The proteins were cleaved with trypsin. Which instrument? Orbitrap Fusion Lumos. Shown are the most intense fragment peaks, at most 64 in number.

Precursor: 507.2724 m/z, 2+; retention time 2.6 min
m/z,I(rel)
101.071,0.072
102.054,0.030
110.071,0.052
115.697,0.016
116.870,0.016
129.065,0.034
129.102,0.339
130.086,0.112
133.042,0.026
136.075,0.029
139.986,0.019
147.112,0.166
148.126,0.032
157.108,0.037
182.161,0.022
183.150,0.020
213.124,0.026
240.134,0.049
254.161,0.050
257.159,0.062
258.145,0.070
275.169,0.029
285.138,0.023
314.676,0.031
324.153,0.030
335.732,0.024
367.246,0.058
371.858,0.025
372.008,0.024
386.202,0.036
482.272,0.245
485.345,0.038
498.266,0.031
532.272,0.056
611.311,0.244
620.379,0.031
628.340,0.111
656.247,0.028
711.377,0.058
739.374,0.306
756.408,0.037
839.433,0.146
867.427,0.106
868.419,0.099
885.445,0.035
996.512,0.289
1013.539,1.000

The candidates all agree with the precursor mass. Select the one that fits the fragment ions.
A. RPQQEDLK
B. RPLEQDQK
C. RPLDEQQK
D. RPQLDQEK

C - RPLDEQQK. In terms of matched b and y ions, the counts are 3 for A, 7 for B, 10 for C and 3 for D.

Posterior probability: 0.99
Fragment matches:
  101.071 imm Q
  102.054 imm E
  129.102 y1-H2O
  130.086 y1-NH3
  147.112 y1
  254.161 b2
  257.159 y2-H2O
  258.145 y2-NH3
  275.169 y2
  324.153 y5(2+)
  367.246 b3
  386.202 y3-NH3
  482.272 b4
  498.266 parent-H2O(2+)
  532.272 y4
  611.311 b5
  711.377 a6
  739.374 b6
  839.433 y7-H2O
  867.427 b7
  1013.539 parent